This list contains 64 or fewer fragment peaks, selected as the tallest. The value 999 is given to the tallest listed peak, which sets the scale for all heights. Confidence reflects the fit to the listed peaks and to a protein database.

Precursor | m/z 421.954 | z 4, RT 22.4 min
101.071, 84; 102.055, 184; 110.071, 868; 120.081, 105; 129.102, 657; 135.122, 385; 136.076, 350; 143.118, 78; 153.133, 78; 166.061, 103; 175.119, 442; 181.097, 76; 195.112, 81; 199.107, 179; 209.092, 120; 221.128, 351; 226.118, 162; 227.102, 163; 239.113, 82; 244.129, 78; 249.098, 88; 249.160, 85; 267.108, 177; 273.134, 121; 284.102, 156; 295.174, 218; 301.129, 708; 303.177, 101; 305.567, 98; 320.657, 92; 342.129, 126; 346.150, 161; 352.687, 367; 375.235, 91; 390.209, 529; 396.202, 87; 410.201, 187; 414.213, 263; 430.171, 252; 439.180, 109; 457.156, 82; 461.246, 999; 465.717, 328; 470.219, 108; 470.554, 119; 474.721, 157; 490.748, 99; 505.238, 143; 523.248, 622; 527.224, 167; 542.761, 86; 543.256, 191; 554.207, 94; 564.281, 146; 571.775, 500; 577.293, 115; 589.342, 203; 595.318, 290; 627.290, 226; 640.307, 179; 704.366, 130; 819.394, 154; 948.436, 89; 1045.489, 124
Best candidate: LYHEPPEDDKASQR
Confidence in the match: confident
Mods: none; Elemental formula: C72H109N21O26; Explained intensity: 76%; Bond coverage: 12 of 13; Measured neutral mass: 1683.787 Da; Residues whose order the peaks leave open: L1-Y2
Assigned peaks:
101.071, 84 imm. Q; 102.055, 184 imm. E; 110.071, 868 imm. H; 120.081, 105 unknown; 129.102, 657 unknown; 135.122, 385 unknown; 136.076, 350 imm. Y; 143.118, 78 unknown; 153.133, 78 unknown; 166.061, 103 unknown; 175.119, 442 y1; 181.097, 76 unknown; 195.112, 81 int PP; 199.107, 179 int EP-CO; 209.092, 120 int EP-H2O; 221.128, 351 unknown; 226.118, 162 unknown; 227.102, 163 int EP; 239.113, 82 int HE-CO; 244.129, 78 int DK; 249.098, 88 int HE-H2O; 249.160, 85 a2; 267.108, 177 int HE; 273.134, 121 int YH-CO; 284.102, 156 unknown; 295.174, 218 y5²⁺; 301.129, 708 int YH; 303.177, 101 y2; 305.567, 98 unknown; 320.657, 92 b5²⁺; 342.129, 126 int PED; 346.150, 161 unknown; 352.687, 367 y6²⁺; 375.235, 91 unknown; 390.209, 529 y3; 396.202, 87 b3-H2O; 410.201, 187 y7²⁺; 414.213, 263 b3; 430.171, 252 int YHE; 439.180, 109 int PPED; 457.156, 82 int PEDD; 461.246, 999 y4; 465.717, 328 y8-H2O²⁺; 470.219, 108 y12³⁺; 470.554, 119 y12³⁺ isotope; 474.721, 157 y8²⁺; 490.748, 99 unknown; 505.238, 143 unknown; 523.248, 622 y9²⁺; 527.224, 167 int YHEP; 542.761, 86 unknown; 543.256, 191 b4; 554.207, 94 int PPEDD; 564.281, 146 unknown; 571.775, 500 y10²⁺; 577.293, 115 unknown; 589.342, 203 y5; 595.318, 290 unknown; 627.290, 226 y11-H2O²⁺; 640.307, 179 b5; 704.366, 130 y6; 819.394, 154 y7; 948.436, 89 y8; 1045.489, 124 y9

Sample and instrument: Sample organism: Mus musculus. Experimental condition: treatment: pulsed SILAC heavy lysine diet. Digest: trypsin. The technique used to fragment the peptides was HCD.